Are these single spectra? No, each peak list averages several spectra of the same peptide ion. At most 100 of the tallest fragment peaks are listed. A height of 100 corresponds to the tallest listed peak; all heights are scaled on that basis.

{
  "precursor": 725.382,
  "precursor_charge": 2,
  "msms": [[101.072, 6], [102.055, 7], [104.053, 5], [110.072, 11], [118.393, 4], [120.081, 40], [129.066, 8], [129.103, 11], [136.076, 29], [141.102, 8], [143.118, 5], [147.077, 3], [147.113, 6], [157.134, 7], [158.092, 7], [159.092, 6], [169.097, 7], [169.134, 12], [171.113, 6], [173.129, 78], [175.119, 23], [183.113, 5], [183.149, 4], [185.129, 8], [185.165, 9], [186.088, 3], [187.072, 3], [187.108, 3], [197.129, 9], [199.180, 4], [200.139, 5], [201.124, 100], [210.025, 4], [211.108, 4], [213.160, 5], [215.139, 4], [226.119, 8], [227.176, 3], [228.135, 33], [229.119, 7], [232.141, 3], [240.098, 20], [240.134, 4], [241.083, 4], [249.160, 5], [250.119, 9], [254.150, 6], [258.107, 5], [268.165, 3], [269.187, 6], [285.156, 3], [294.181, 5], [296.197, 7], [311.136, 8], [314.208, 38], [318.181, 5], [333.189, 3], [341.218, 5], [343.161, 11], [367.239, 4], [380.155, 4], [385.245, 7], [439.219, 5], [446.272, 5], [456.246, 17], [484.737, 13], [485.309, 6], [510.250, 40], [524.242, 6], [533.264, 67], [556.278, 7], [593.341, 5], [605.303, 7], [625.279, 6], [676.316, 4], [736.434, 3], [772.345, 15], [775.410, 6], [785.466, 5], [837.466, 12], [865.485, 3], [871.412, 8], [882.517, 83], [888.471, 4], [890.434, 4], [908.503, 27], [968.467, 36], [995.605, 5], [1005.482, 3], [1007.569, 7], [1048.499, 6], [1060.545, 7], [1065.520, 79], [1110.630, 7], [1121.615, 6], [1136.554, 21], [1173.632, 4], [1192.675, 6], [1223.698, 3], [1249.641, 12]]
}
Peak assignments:
- 175.119: y1 +R
- 510.250: y4 +FGM
- 625.279: y5 +D
- 772.345: y6 +F
- 871.412: y7 +V
- 968.467: y8 +P
- 484.737: y8²⁺
- 1065.520: y9 +P
- 533.264: y9²⁺
- 1136.554: y10 +A
- 1249.641: y11 +I
- 201.124: b2 +TV
- 314.208: b3 +I
- 385.245: b4 +A
- 158.092: y1-NH3
- 1048.499: y9-NH3
- 183.113: b2-H2O
- 296.197: b3-H2O
- 367.239: b4-H2O
- 173.129: a2
- 141.102: internal AP-CO
- 157.134: internal IA-CO
- 169.097: internal AP
- 169.134: internal PV-CO
- 185.129: internal IA
- 185.165: internal VI-CO
- 197.129: internal PV
- 213.160: internal VI
- 294.181: internal PPV
- 556.278: internal PPVFD
- 104.053: imm(M)
- 120.081: imm(F)
Likeliest peptide: TVIAPPVFDFGMR, 99%
Mods: none
Share of listed intensity explained: 56%
Bond coverage: 9 of 12
Source protein: Evolved beta-galactosidase subunit alpha (ebgA, P06864)
Protein positions: 809-821
Order not shown by the fragments: T1-V2, F10-M12

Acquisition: Sample from Escherichia coli. Dissociation method: HCD.